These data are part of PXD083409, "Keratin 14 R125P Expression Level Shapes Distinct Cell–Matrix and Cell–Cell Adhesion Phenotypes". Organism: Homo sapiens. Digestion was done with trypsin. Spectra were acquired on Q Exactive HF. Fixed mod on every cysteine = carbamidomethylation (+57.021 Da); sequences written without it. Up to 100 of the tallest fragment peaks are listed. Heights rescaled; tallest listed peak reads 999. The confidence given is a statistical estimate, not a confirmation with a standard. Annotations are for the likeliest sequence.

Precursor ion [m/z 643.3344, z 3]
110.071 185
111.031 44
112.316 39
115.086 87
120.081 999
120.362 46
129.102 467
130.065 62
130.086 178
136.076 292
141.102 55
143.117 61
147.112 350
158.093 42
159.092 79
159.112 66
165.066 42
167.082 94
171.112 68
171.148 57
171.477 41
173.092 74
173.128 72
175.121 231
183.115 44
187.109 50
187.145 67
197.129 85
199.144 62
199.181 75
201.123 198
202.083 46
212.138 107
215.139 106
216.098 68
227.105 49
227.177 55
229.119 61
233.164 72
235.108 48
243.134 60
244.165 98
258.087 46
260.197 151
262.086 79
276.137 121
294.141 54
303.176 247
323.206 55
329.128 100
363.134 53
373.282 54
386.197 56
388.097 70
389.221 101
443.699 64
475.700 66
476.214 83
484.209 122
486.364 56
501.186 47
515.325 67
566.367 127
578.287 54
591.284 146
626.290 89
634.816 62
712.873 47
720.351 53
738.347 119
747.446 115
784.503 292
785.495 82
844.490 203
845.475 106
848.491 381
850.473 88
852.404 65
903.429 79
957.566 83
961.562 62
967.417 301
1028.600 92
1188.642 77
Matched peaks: {"147.112": "y1", "260.197": "y2", "373.282": "y3", "187.145": "y3²⁺", "486.364": "y4", "747.446": "y6", "848.491": "y7", "276.137": "b2", "389.221": "b3", "591.284": "b5", "738.347": "b6", "967.417": "b8", "484.209": "b8²⁺", "129.102": "y1-H2O", "130.086": "y1-NH3", "212.138": "b2-CH4SO", "475.700": "b8-NH3²⁺", "363.134": "internal-TNM[Oxidation]", "476.214": "internal-ITNM[Oxidation]", "120.081": "imm. F"}
Best hit: M[Oxidation]KLSDFNDITNM[Oxidation]LLLK, confident, 99%
Molecular formula: C84H142N20O27S2 | Theoretical neutral mass: 1926.9795 Da | Precursor error: +1.0 ppm | Matched intensity: 42% | Bonds covered: 11 of 15 | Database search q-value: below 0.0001 | Source protein: DNA-dependent protein kinase catalytic subunit (PRKDC, P78527) | Protein's organism: Homo sapiens | Precursor neutral mass: 1926.981 Da | Order taken from the database: M1-K2, S4-D5, N7-D8, N11-M12